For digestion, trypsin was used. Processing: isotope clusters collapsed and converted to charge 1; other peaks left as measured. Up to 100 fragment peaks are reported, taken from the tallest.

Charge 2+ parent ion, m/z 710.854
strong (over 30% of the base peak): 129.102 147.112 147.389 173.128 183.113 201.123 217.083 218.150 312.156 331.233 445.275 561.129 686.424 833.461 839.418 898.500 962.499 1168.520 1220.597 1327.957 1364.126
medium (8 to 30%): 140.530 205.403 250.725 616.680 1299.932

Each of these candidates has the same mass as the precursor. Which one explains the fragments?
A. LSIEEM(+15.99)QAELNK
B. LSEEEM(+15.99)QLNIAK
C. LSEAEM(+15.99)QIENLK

Answer: B
Matched b and y fragment ions: 3 for A, 9 for B and 3 for C.

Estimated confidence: 99%
Ions assigned:
y1-H2O 129.102
y1 147.112
a2 173.128
b2-H2O 183.113
b2 201.123
internal SE 217.083
y2 218.150
b3-H2O 312.156
y3 331.233
y4 445.275
y6 686.424
y7 833.461
y8-CH4SO 898.500
y8 962.499
y10 1220.597